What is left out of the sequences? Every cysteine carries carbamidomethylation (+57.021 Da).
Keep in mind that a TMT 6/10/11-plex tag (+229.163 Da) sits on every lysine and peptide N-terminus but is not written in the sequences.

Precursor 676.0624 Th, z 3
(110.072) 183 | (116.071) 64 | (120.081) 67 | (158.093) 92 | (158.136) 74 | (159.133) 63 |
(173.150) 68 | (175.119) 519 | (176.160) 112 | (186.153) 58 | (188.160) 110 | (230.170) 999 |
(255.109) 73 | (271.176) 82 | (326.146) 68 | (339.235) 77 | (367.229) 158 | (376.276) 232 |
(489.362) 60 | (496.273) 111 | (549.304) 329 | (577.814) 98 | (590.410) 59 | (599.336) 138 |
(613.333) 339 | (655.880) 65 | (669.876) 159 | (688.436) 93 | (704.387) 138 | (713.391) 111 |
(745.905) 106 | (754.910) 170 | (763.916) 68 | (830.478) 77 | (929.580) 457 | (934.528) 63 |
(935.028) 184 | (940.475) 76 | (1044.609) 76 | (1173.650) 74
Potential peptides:
1) HEKEDGAISTIVLR: 99%
Modified residues: only the fixed ones | Molecular formula: C83[13C]8H154N22[15N]2O27 | Cleavages seen: 11 of 13 | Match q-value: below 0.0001
Assignments: 230.170 [intact tag], 175.119 [y1], 929.580 [y9], 613.333 [b7++], 549.304 [b5++], 110.072 [immonium H], 754.910 [b10-H2O++], 669.876 [b8++], 367.229 [b1], 704.387 [b9-H2O++], 496.273 [b2], 713.391 [b9++], 577.814 [b6++], 688.436 [y6], 158.093 [y1-NH3], 271.176 [y2-NH3], 830.478 [y13++], 339.235 [a1], 1044.609 [y10], 1173.650 [y11], 763.916 [b10++]

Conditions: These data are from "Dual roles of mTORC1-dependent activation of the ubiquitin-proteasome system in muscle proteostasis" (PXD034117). organism=Mus musculus. Sample details: material: skeletal muscle. The enzyme used for digestion was trypsin. The data come from Q Exactive HF.